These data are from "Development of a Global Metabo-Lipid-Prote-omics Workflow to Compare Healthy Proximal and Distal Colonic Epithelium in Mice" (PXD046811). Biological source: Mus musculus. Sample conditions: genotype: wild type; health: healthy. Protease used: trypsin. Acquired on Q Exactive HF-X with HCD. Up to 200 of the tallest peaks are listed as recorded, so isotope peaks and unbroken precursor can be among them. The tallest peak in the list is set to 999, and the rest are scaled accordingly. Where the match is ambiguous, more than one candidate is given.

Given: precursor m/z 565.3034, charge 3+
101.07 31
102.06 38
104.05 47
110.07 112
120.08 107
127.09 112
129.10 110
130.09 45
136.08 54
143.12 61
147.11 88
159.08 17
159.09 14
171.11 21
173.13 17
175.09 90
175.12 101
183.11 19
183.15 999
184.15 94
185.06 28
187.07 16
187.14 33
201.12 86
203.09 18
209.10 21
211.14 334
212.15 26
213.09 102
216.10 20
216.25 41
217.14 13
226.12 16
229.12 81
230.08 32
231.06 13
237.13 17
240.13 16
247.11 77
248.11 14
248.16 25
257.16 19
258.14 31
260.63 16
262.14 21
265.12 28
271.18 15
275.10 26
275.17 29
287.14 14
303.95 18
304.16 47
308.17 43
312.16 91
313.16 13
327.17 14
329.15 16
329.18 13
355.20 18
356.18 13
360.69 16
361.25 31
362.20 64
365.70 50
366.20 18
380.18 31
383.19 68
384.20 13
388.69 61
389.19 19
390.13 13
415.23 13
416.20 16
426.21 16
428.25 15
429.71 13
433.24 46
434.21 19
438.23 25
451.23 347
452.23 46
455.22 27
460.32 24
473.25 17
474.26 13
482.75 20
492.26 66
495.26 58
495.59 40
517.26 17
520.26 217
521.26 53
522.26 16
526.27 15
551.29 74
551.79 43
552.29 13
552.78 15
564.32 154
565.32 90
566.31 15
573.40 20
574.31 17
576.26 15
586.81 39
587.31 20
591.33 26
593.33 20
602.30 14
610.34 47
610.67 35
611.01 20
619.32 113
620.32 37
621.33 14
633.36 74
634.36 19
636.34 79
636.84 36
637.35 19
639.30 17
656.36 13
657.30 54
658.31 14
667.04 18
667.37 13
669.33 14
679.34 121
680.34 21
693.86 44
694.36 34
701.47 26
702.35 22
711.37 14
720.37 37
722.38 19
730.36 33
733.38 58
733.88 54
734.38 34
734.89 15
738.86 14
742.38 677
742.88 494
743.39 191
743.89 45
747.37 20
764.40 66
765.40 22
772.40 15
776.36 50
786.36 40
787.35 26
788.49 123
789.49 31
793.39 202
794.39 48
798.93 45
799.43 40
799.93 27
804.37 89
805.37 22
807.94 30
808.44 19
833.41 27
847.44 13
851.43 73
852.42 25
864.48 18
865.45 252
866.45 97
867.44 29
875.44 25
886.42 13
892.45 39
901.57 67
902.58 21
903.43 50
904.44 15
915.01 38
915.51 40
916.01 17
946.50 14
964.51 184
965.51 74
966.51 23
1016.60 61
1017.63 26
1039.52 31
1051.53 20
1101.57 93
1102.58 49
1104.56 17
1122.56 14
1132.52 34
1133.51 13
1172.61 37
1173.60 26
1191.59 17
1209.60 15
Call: PLPDVAHVTMLSASQK (confidence 99%)
Mods: none
Calculated mass: 1692.8869 Da
Error: +0.9 ppm
Backbone bonds with an ion: 14 of 15
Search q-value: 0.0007
Species: Mus musculus
Measured neutral mass: 1692.888 Da
Specificity: one end was not made by the enzyme
Order not shown by the fragments: L11-S12
Assigned peaks: Imm-Q = 101.07 | Imm-M = 104.05 | Imm-H = 110.07 | y1-H2O = 129.10 | y1-NH3 = 130.09 | internal-VA-CO = 143.12 | y1 = 147.11 | internal-SA = 159.08 | internal-VA = 171.11 | internal-VT-CO = 173.13 | internal-VT-H2O = 183.11 | a2 = 183.15 | a2 iso1 = 184.15 | internal-VT = 201.12 | internal-AH = 209.10 | b2 = 211.14 | b2 iso1 = 212.15 | internal-PD = 213.09 | internal-SQ = 216.10 | internal-HV = 237.13 | y2-H2O = 257.16 | y2-NH3 = 258.14 | y2 = 275.17 | internal-ASQ = 287.14 | internal-VAH = 308.17 | internal-PDV = 312.16 | internal-PDV iso1 = 313.16 | y3 = 362.20 | b7++ = 365.70 | b7++ iso1 = 366.20 | internal-PDVA = 383.19 | internal-PDVA iso1 = 384.20 | b8++ = 415.23 | y4 = 433.24 | y14+++ = 495.26 | y14+++ iso1 = 495.59 | y10++ = 551.29 | y10++ iso1 = 551.79 | y10++ iso2 = 552.29 | y11++ = 586.81 | y11++ iso1 = 587.31 | b6 = 593.33 | internal-PDVAHV = 619.32 | internal-PDVAHV iso1 = 620.32 | internal-PDVAHV iso2 = 621.33 | y6 = 633.36 | y6 iso1 = 634.36 | y12++ = 636.34 | y12++ iso1 = 636.84 | y12++ iso2 = 637.35 | y13++ = 693.86 | y13++ iso1 = 694.36 | y14-H2O++ = 733.38 | y14-H2O++ iso1 = 733.88 | y14-H2O++ iso2 = 734.38 | y14-H2O++ iso3 = 734.89 | y14++ = 742.38 | y14++ iso1 = 742.88 | y14++ iso2 = 743.39 | y14++ iso3 = 743.89 | y7-NH3 = 747.37 | y7 = 764.40 | y7 iso1 = 765.40 | y15++ = 798.93 | y15++ iso1 = 799.43 | y15++ iso2 = 799.93 | y8-H2O = 847.44 | y8 = 865.45 | y8 iso1 = 866.45 | y9-H2O = 946.50 | y9 = 964.51 | y9 iso1 = 965.51 | y9 iso2 = 966.51 | y10 = 1101.57 | y10 iso1 = 1102.58 | y11 = 1172.61 | y11 iso1 = 1173.60